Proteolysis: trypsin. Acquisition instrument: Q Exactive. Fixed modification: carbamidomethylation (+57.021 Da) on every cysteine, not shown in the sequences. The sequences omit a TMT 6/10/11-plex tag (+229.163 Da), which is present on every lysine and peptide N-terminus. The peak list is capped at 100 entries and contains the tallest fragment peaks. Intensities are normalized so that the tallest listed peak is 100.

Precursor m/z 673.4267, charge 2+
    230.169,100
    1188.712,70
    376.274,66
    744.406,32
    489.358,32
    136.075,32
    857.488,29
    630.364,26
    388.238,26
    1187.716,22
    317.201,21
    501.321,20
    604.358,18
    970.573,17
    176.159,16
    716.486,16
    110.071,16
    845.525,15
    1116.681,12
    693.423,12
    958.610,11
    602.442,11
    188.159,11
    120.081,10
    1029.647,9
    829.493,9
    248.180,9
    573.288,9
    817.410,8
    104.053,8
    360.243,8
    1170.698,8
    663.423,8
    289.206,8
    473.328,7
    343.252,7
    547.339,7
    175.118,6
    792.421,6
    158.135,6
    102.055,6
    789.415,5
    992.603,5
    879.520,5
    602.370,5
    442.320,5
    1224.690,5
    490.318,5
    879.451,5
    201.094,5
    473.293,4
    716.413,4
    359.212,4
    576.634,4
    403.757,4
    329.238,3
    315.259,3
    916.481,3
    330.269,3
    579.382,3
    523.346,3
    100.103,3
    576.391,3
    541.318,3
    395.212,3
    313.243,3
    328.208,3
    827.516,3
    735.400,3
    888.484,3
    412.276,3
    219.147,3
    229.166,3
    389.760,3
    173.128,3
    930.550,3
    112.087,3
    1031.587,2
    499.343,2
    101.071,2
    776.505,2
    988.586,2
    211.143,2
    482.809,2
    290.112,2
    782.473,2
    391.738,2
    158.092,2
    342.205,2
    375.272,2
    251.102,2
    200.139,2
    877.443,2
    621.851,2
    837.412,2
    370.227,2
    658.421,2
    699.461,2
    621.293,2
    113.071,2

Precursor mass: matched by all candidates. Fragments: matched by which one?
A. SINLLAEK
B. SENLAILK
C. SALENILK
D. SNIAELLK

Candidate C. Per candidate, the matched b and y ions number 4 for A, 8 for B, 14 for C and 8 for D.

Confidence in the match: near certain, 99%
Fragment ions:
  376.274 y1
  489.358 y2
  602.442 y3
  716.486 y4
  845.525 y5
  958.610 y6
  1029.647 y7
  317.201 b1
  388.238 b2
  501.321 b3
  630.364 b4
  744.406 b5
  857.488 b6
  970.573 b7
  699.461 y4-NH3
  827.516 y5-H2O
  370.227 b2-H2O
  289.206 a1
  360.243 a2
  473.328 a3
  602.370 a4
  716.413 a5
  829.493 a6
  102.055 immonium E
  230.169 intact tag